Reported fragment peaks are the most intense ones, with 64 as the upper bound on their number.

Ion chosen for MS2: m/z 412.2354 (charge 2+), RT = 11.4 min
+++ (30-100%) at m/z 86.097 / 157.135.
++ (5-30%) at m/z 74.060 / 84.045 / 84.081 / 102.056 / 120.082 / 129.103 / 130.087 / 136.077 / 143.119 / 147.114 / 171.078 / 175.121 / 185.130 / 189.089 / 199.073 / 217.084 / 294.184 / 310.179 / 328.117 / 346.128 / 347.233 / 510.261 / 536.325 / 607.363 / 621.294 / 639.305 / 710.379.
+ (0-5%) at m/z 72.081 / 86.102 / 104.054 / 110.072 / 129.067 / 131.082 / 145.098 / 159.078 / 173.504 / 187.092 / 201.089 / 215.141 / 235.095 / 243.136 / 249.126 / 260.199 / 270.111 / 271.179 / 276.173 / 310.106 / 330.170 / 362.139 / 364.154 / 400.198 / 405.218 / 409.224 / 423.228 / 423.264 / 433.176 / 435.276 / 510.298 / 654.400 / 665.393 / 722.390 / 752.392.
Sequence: IAEYSLK
Chance of being right: 99%
Molecular formula: C38H62N8O12 | Theoretical neutral mass: 822.4487 Da | Precursor mass error: +9.1 ppm | Share of listed intensity explained: 50% | Cleavages seen: 6 of 6 | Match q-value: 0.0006 | Organism: Saccharomyces cerevisiae
Marked peaks:
  84.045 immonium E-H2O
  84.081 immonium K-NH3
  86.097 immonium L/I
  102.056 immonium E
  129.103 y1-H2O
  130.087 y1-NH3
  136.077 immonium Y
  147.114 y1
  157.135 a2
  185.130 b2
  201.089 int AE
  260.199 y2
  347.233 y3
  364.154 int AEY
  510.298 y4
  710.379 y6
Another precursor seems to contribute: ALESEFK/2 at m/z 412.22, with y2 294.184, y3 423.228, y4 510.261, y5 639.305, y6 752.392

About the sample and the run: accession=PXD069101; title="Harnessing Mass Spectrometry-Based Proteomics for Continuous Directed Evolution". Species sampled: Saccharomyces cerevisiae. Conditions of this sample: method: nano C18 LC, Orbitrap Fusion DDA, label-free. Proteolysis: trypsin. Fragmentation: HCD.